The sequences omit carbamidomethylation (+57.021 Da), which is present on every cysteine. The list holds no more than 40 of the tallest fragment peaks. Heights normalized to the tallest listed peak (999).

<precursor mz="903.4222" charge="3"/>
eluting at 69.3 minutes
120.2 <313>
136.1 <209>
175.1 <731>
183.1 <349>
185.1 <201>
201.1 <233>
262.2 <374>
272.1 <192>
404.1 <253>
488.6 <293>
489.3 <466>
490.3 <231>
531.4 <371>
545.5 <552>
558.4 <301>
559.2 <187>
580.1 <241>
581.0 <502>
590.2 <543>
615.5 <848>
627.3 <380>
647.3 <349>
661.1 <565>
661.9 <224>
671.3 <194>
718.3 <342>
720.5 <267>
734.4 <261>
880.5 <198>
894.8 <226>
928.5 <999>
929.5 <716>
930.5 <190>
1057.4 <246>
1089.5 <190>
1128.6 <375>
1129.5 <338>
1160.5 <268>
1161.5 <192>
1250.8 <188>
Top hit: AAFEAHPHDIACFIAEPIQGEGGDR (confidence 99%)
Modified residues: only the fixed ones; Calculated mass: 2707.2449 Da; Share of listed intensity explained: 61%; Bond coverage: 13 of 24; From protein: L-lysine-epsilon aminotransferase (lat, I7FH82); Protein positions: 229-253; Neutral mass: 2707.245 Da
Peaks accounted for: 175.1 (y1), 404.1 (y4), 590.2 (y6), 718.3 (y7), 928.5 (y9), 1057.4 (y10), 1128.6 (y11), 627.3 (b6), 488.6 (b9^2), 1089.5 (b10), 545.5 (b10^2), 1160.5 (b11), 581.0 (b11^2), 661.1 (b12^2), 734.4 (b13^2), 262.2 (a3), 272.1 (b3-18 or y2-18), 120.2 (immonium F), 929.5 (y9 iso1), 1129.5 (y11 iso1), 1161.5 (b11 iso1)

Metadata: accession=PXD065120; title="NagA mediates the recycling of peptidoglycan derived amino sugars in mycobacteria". organism=Mycolicibacterium smegmatis. Sample details: material: whole cells; medium: Middlebrook 7H9; time: mid-exponential phase (OD600 0.8); genotype: nagA deletion mutant. For digestion, trypsin was used. The mass spectrometer used for acquisition was Orbitrap Fusion. Fragment masses are of low resolution, good to about 0.5 m/z.